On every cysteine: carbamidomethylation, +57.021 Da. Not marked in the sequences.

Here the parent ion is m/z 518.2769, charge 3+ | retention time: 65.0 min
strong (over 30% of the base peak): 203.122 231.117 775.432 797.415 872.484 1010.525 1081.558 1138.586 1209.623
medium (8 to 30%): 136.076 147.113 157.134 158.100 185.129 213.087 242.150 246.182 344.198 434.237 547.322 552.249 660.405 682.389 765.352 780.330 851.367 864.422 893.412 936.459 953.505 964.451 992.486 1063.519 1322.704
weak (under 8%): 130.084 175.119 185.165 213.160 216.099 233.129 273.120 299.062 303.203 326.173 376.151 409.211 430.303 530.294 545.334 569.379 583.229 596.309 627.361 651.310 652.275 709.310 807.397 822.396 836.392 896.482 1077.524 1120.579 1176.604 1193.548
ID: MVLAGAGGVDHDALVK [0.99]
Modifications: none
Mass error: +0.6 ppm
Explained intensity: 60%
Bond coverage: 13 of 15
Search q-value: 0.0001
Measured neutral mass: 1551.809 Da
Ions assigned:
- y1 +K, 147.113
- y2 +V, 246.182
- y4 +AL, 430.303
- y5 +D, 545.334
- y6 +H, 682.389
- y7 +D, 797.415
- y8 +V, 896.482
- y9 +G, 953.505
- y10 +G, 1010.525
- y11 +A, 1081.558
- y12 +G, 1138.586
- y13 +A, 1209.623
- y14 +L, 1322.704
- b2 +MV, 231.117
- b3 +L, 344.198
- y1-NH3, 130.084
- y12-H2O, 1120.579
- y13-H2O²⁺, 596.309
- a2, 203.122
- int LA-CO, 157.134
- int LA, 185.129
- int VL-CO, 185.165
- int VL, 213.160
- int LAG, 242.150
Likely co-fragmented peptide: YPDIISATR, charge 2, m/z 518.28; its peaks: y1 175.119, b3 376.151, y4 434.237, y5 547.322, y6 660.405, y7 775.432, y8 872.484

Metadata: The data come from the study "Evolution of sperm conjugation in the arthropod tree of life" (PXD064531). Sample conditions: organism: Cuerna striata; material: spermatostyles (pooled from several males); extract: SDS-PAGE gel slice, in-gel tryptic digest; fraction: gel slice 3. Digested with trypsin. Instrument of acquisition: Orbitrap Fusion Lumos.